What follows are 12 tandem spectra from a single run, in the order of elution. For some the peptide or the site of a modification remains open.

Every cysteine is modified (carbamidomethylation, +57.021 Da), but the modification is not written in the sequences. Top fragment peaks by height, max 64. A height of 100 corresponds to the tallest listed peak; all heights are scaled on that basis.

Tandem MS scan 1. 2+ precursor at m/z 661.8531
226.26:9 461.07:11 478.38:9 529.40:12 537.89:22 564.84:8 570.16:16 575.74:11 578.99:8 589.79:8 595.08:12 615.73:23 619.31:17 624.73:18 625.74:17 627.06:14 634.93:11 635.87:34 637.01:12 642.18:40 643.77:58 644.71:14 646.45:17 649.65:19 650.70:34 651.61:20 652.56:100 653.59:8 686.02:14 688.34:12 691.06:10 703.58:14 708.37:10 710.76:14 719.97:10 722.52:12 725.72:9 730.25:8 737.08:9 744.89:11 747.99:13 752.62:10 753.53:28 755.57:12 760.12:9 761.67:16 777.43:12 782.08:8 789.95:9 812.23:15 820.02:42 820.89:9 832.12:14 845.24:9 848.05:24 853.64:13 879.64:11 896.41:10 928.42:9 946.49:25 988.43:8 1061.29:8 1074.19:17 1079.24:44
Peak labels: {"845.24": "y8", "946.49": "y9 +T", "537.89": "y10++ +K", "708.37": "b6", "1079.24": "b10", "461.07": "b4-NH3", "1061.29": "b10-H2O", "652.56": "prec-H2O++"}
Interpretation: TFKTTEEGGKPK (prob. 99%)
Neutral mass: 1321.692 Da

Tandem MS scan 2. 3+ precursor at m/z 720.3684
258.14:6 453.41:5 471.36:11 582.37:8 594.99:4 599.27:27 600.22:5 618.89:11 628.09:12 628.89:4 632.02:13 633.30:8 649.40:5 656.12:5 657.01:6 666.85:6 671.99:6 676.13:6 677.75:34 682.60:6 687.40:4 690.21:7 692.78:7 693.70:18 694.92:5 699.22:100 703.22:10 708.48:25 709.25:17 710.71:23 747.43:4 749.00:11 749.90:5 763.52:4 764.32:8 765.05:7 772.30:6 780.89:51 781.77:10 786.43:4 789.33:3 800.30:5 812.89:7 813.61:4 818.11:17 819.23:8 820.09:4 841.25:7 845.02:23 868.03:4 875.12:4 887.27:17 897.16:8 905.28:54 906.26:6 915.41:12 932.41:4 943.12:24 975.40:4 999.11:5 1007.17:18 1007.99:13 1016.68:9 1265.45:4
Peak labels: {"471.36": "y4", "599.27": "y5 +K", "915.41": "y8 +SND", "628.09": "y11++ +PNK", "764.32": "y14++ +SVS", "632.02": "b5", "818.11": "b7 +SV", "905.28": "b8 +S", "780.89": "b14++", "845.02": "b15++ +K", "943.12": "b17++ +PV", "1007.17": "b18++ +Q", "618.89": "y11-H2O++", "800.30": "b7-H2O", "887.27": "b8-H2O", "600.22": "y5 isotope", "819.23": "b7 isotope", "906.26": "b8 isotope"}
Interpretation: M[+15.9949]NRVDSVSPNKSNDKPVQK (prob. 90%)
Neutral mass: 2158.083 Da

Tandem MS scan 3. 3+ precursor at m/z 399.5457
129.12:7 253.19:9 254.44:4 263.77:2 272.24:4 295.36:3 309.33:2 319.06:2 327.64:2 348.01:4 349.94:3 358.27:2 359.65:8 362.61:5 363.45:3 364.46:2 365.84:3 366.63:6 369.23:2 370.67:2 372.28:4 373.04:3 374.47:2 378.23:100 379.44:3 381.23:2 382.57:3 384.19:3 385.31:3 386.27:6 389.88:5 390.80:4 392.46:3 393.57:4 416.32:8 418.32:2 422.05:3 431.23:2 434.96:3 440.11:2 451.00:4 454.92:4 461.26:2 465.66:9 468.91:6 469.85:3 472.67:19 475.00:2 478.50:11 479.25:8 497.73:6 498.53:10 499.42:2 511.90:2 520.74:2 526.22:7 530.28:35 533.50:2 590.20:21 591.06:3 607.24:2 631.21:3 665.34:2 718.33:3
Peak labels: {"272.24": "y2 +PR", "386.27": "y3 +N", "590.20": "y5 +GM[+15.9949]", "718.33": "y6 +K", "359.65": "y6++", "416.32": "y7++ +I", "472.67": "y8++ +L", "530.28": "y9++ +D", "253.19": "b2 +HD", "591.06": "y5 isotope"}
Interpretation: HDLIKGM[+15.9949]NPR (prob. 99%)
Neutral mass: 1195.615 Da

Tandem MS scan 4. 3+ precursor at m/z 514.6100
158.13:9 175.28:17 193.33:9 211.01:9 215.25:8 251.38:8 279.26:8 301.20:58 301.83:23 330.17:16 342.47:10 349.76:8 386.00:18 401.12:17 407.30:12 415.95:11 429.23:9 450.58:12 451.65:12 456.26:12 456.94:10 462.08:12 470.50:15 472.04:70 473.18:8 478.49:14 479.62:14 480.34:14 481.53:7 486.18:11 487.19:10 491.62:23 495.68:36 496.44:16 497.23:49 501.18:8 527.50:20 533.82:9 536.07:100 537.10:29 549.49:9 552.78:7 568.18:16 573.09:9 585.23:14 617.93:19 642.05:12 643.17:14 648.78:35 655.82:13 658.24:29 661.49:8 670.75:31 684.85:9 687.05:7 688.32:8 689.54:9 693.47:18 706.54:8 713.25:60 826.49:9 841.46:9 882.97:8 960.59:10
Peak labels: {"536.07": "y10++", "658.24": "y12++ +ED", "472.04": "b4", "585.23": "b5 +L", "642.05": "b6 +G", "713.25": "b7 +A", "826.49": "b8 +L", "549.49": "b10++ +DR", "648.78": "b12++ +AQ", "211.01": "b2-NH3", "568.18": "b5-NH3", "301.20": "y5++ or y8+++", "473.18": "b4 isotope"}
Interpretation: AREDLGALDRAQAR (prob. 99%)
Neutral mass: 1540.808 Da

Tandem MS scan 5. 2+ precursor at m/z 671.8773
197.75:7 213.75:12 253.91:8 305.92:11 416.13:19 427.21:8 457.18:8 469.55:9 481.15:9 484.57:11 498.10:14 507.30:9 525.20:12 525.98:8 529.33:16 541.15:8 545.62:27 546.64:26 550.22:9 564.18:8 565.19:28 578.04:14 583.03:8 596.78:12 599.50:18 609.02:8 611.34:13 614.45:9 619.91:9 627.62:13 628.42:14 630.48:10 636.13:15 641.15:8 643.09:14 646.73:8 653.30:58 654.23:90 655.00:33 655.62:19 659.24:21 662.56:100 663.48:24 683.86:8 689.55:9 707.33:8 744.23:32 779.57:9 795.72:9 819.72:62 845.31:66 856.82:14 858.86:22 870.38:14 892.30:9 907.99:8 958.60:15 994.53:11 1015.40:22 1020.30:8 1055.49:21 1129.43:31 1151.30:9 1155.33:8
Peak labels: {"416.13": "y3 +QLR", "529.33": "y4 +I", "630.48": "y5 +T", "744.23": "y6 +N", "845.31": "y7 +T", "958.60": "y8 +I", "1015.40": "y9 +G", "1129.43": "y10 +N", "565.19": "y10++", "498.10": "b5", "1055.49": "b10", "481.15": "b5-NH3", "662.56": "prec-H2O++"}
Interpretation: NVNGITNTIQLR (prob. 99%)
Neutral mass: 1341.740 Da

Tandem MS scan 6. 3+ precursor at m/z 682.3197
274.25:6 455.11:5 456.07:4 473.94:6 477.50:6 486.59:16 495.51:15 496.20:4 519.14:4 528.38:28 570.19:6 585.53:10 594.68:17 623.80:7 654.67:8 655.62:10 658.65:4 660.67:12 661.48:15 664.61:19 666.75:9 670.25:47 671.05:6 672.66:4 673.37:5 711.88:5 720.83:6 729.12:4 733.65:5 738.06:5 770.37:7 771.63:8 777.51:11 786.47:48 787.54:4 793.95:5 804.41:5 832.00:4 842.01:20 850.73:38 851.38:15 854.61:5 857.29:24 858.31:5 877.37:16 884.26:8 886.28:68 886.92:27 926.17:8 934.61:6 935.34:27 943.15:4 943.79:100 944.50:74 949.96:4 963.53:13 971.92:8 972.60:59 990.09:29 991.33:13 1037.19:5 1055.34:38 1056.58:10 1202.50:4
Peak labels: {"570.19": "y4", "770.37": "y6 +TV", "857.29": "y7 +S", "1055.34": "y9 +PT", "528.38": "y9++", "1202.50": "y10 +M[+15.9949]", "720.83": "y12++ +HT", "786.47": "y13++ +M", "850.73": "y14++ +E", "886.28": "y15++ +A", "943.79": "y16++ +D", "972.60": "y17++ +G", "473.94": "b5", "990.09": "b9", "495.51": "b9++", "594.68": "b11++ +PT", "738.06": "b14++ +STV", "949.96": "b17++ +FYL", "877.37": "y15-H2O++", "486.59": "b9-H2O++", "858.31": "y7 isotope"}
Interpretation: TGDAEMHTM[+15.9949]PTSTVFYLK (prob. 90%); alternatively TGDAEM[+15.9949]HTMPTSTVFYLK (prob. 5%)
Too few site-determining ions to place the modification firmly.
Neutral mass: 2043.937 Da

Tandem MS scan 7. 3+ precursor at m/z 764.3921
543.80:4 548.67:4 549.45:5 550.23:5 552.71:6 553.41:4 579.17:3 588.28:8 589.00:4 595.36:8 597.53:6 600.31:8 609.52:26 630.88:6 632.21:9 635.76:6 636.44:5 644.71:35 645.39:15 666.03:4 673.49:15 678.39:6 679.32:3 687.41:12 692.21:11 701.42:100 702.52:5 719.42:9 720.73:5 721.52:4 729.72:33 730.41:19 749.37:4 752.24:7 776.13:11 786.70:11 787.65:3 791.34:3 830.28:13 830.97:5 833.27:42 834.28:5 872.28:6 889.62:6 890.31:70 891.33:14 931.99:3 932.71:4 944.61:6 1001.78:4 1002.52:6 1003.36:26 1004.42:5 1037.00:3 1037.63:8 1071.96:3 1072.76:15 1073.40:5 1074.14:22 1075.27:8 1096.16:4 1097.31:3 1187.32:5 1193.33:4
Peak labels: {"632.21": "y6", "719.42": "y7 +S", "776.13": "y8 +G", "833.27": "y9 +G", "1003.36": "y11 +IG", "609.52": "b10++", "644.71": "b11++ +A", "729.72": "b13++ +IG", "786.70": "b15++ +GG", "830.28": "b16++ +S", "1072.76": "b21++", "701.42": "y15++ or b12++", "890.31": "y10 or b7", "834.28": "y9 isotope", "1004.42": "y11 isotope"}
Interpretation: MRDFKPDTIIAIGGGSPMDAAK (prob. 99%)
Neutral mass: 2290.154 Da

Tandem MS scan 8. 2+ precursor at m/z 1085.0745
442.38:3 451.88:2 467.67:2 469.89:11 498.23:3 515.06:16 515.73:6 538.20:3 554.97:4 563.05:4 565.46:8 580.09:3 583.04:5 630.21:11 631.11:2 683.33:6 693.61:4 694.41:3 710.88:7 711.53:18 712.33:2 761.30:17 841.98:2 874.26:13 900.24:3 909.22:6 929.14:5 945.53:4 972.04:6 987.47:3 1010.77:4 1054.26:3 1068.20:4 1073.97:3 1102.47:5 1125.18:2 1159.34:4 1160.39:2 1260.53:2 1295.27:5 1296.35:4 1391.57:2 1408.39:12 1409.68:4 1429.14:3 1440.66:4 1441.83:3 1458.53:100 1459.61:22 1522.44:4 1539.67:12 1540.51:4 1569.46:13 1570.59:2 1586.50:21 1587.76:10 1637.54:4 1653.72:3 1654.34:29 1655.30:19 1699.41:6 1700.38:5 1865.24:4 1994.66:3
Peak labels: {"515.06": "y4", "630.21": "y5 +D", "761.30": "y6 +M", "874.26": "y7 +I", "987.47": "y8 +I", "1102.47": "y9 +D", "1159.34": "y10 +G", "580.09": "y10++", "1260.53": "y11 +T", "1458.53": "y13 +PT", "1586.50": "y14 +Q", "972.04": "y18++", "469.89": "b5", "583.04": "b6 +I", "711.53": "b7 +Q", "909.22": "b9 +PT", "1408.39": "b14", "1539.67": "b15 +M", "1994.66": "b19", "1440.66": "y13-H2O", "1569.46": "y14-NH3", "1391.57": "b14-NH3", "683.33": "a7", "631.11": "y5 isotope", "1160.39": "y10 isotope", "1441.83": "y13-H2O isotope", "1459.61": "y13 isotope", "1540.51": "b15 isotope", "1570.59": "y14-NH3 isotope"}
Interpretation: ILSGVIQPTTGDIIMDPNER (prob. 99%)
Neutral mass: 2168.134 Da

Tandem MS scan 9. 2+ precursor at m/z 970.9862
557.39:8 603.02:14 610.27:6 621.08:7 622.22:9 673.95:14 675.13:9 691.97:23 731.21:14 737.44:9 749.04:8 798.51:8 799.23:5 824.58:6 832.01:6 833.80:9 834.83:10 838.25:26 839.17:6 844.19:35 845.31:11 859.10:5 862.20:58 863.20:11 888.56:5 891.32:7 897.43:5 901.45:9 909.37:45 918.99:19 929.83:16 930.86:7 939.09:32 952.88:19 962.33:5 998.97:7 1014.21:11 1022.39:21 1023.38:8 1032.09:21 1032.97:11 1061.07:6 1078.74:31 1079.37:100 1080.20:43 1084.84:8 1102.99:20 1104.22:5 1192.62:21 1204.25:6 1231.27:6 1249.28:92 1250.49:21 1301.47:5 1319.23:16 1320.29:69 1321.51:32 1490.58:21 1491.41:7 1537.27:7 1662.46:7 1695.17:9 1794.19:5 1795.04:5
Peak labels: {"622.22": "y6", "838.25": "y8 +TD", "909.37": "y9 +A", "1022.39": "y10 +L", "1079.37": "y11 +G", "1192.62": "y12 +I", "1249.28": "y13 +G", "1320.29": "y14 +A", "1490.58": "y16 +GI", "832.01": "y18++ +AT", "897.43": "y19++ +M", "621.08": "b6", "691.97": "b7 +A", "749.04": "b8 +G", "862.20": "b9 +I", "918.99": "b10 +G", "1032.09": "b11 +L", "1204.25": "b13 +AT", "1319.23": "b14 +D", "1537.27": "b16 +SM", "603.02": "b6-H2O", "673.95": "b7-H2O", "731.21": "b8-H2O", "844.19": "b9-H2O", "1014.21": "b11-H2O", "1301.47": "b14-H2O", "839.17": "y8 isotope", "845.31": "b9-H2O isotope", "863.20": "b9 isotope", "1023.38": "y10 isotope", "1032.97": "b11 isotope", "1080.20": "y11 isotope", "1491.41": "y16 isotope"}
Interpretation: M[+15.9949]MATGIAGIGLATDSMSAVK (prob. 55%); alternatively MM[+15.9949]ATGIAGIGLATDSMSAVK (prob. 45%)
Too few site-determining ions to place the modification firmly.
Neutral mass: 1939.958 Da

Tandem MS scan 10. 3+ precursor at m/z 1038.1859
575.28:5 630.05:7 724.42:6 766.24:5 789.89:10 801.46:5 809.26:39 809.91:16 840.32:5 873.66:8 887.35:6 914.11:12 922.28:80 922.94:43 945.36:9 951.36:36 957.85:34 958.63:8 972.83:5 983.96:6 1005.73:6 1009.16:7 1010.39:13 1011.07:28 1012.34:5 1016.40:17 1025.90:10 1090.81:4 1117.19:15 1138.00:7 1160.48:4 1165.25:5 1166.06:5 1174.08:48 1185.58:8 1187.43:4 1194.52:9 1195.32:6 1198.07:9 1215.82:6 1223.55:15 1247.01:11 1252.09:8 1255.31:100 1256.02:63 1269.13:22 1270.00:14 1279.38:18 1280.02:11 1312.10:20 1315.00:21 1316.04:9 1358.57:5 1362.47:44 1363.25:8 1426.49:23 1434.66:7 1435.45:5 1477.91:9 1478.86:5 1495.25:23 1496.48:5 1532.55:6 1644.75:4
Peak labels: {"914.11": "y7", "630.05": "y10++ +TLM", "809.26": "y13++ +PNM[+15.9949]", "873.66": "y14++ +E", "922.28": "y15++ +P", "957.85": "y16++ +A", "1117.19": "y19++ +M[+15.9949]GN", "1174.08": "y20++ +N", "1255.31": "y21++ +Y", "1312.10": "y22++ +L", "1362.47": "y23++ +T", "1426.49": "y24++ +Q", "951.36": "y24+++", "766.24": "b6", "1198.07": "b10", "1269.13": "b11 +A", "1495.25": "b13 +PE", "1005.73": "y17-H2O++", "1009.16": "b8-H2O", "1252.09": "b11-NH3", "1090.81": "b19-H2O++", "1270.00": "b11 isotope"}
Interpretation: FLQTLYNM[+15.9949]GNAPEPNM[+15.9949]TLMWNEKLPK (prob. 50%); alternatively FLQTLYNM[+15.9949]GNAPEPNMTLM[+15.9949]WNEKLPK (prob. 40%)
Too few site-determining ions to place the modification firmly.
Neutral mass: 3111.536 Da

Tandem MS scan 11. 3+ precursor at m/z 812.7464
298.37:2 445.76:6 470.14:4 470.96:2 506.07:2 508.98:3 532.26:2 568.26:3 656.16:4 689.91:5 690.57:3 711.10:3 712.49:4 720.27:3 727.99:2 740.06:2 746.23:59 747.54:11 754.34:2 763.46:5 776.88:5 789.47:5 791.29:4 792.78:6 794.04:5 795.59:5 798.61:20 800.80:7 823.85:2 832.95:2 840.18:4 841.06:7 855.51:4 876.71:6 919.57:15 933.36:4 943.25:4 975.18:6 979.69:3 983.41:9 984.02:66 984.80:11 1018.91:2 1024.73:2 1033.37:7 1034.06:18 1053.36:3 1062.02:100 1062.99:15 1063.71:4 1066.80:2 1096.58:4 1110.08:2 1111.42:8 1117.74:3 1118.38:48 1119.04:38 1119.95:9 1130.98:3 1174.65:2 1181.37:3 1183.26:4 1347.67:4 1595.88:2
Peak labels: {"1347.67": "y12", "747.54": "y13++ +F", "1595.88": "y14 +T", "798.61": "y14++", "919.57": "y16++ +EI", "984.02": "y17++ +E", "1062.02": "y19++ +GV", "1118.38": "y20++ +L", "746.23": "y20+++", "1183.26": "y21++ +E", "470.14": "b5"}
Interpretation: AELGVEEITFSLVGDDDEKNKK (prob. 99%)
Neutral mass: 2435.217 Da

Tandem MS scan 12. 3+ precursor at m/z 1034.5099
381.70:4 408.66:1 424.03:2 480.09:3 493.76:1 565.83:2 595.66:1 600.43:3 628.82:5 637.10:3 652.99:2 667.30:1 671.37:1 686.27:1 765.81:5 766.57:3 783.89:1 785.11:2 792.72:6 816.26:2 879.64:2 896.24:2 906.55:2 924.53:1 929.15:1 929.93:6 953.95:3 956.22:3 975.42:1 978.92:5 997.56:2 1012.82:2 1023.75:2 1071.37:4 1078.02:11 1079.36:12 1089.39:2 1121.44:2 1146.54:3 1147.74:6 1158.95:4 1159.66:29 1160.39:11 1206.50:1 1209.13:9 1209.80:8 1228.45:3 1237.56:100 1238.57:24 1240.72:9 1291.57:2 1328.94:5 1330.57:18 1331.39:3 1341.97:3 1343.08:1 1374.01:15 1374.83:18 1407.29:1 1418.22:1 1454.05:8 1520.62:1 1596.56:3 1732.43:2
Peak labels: {"956.22": "y17++", "1078.02": "y19++ +PF", "1159.66": "y20++ +Y", "1209.13": "y21++ +V", "1237.56": "y22++ +G", "1330.57": "y23++ +W", "1374.01": "y24++ +S", "600.43": "a6"}
Interpretation: GLALSWGVYPFVTEKPDSTDEM[+15.9949]MELAAK (prob. 45%); alternatively GLALSWGVYPFVTEKPDSTDEMM[+15.9949]ELAAK (prob. 45%)
Too few site-determining ions to place the modification firmly.
Neutral mass: 3100.508 Da

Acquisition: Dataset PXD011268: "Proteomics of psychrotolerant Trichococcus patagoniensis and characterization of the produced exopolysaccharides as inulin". Sampled organism(s): Trichococcus patagoniensis. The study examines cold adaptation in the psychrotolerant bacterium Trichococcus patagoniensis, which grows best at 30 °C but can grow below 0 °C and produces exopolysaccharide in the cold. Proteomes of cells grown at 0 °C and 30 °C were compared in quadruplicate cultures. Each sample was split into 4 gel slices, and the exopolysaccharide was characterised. Sample details: strain: DSM 18806T; material: cells; treatment: growth at 30 °C; extract: French press lysate, in-gel tryptic digest; fraction: gel slice a. Protease for the digest: trypsin. Mass spectrometer: LTQ Orbitrap. Fragmentation method: CID. Fragment masses are of low resolution, good to about 0.5 m/z.